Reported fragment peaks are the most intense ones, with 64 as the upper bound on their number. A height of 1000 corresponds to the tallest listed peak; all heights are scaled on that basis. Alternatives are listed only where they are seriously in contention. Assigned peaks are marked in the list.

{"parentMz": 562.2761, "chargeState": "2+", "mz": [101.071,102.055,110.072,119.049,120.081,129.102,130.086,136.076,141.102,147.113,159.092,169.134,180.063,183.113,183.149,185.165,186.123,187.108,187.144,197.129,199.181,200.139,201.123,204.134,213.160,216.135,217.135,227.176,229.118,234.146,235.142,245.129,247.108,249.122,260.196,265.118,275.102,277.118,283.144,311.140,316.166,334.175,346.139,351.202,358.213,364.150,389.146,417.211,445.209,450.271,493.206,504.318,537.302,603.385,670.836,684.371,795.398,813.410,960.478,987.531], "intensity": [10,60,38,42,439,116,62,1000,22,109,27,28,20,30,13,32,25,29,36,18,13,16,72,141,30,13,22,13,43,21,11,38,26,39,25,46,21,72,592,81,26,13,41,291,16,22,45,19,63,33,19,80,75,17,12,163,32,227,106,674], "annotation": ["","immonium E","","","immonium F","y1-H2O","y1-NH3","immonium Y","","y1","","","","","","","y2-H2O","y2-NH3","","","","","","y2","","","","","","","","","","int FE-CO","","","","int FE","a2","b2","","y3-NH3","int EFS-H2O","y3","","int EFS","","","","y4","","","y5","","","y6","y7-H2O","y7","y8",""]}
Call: YFEFSVFGK (prob. 0.99)
Modifications: none
Molecular formula: C57H74N10O14
Calculated mass: 1122.5386 Da
Mass error: -0.8 ppm
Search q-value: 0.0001
Measured neutral mass: 1122.538 Da
Order taken from the database: none

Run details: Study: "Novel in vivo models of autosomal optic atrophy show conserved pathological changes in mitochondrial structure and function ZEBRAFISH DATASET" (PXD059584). Sample organism: Danio rerio. The sample: material: larval heads. Digestion was done with trypsin. For these measurements the instrument was Q Exactive. The software merged each recognised isotope cluster into one peak at charge 1.